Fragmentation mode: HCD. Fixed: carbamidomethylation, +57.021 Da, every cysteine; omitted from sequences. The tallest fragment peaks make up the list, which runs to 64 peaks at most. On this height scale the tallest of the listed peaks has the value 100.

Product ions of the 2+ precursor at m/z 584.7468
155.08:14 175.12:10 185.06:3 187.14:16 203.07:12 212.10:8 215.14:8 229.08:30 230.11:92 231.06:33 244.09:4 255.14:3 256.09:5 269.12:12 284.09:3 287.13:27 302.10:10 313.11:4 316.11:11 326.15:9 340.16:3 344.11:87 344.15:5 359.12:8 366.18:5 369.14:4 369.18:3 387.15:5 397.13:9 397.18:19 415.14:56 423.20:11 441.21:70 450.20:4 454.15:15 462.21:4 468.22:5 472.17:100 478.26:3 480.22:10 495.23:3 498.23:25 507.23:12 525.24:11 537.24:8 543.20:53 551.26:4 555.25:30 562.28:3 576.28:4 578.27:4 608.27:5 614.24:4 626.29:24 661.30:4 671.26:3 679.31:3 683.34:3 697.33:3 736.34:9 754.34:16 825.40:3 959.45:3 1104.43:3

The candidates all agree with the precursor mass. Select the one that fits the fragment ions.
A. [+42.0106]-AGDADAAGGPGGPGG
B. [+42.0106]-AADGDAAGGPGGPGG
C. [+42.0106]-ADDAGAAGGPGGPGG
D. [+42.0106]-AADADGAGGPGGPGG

Final answer: C, [+42.0106]-ADDAGAAGGPGGPGG. For the b and y ions, the match counts are 12 for A, 12 for B, 15 for C and 10 for D.

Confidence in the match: 99%
Matched peaks: {"int. GP": 155.08, "int. DD-CO": 203.07, "y3-H2O": 212.10, "b2": 229.08, "y3": 230.11, "int. DD": 231.06, "int. DAG": 244.09, "y4-H2O": 269.12, "y4": 287.13, "int. DDA": 302.10, "a3": 316.11, "b3": 344.11, "int. DDAG": 359.12, "int. PGGPG": 366.18, "a4": 387.15, "b4-H2O": 397.13, "b4": 415.14, "y6": 441.21, "b5-H2O": 454.15, "b5": 472.17, "y7": 498.23, "b6": 543.20, "y8": 555.25, "b7": 614.24, "y9": 626.29, "b8": 671.26, "y10": 697.33, "y11": 754.34}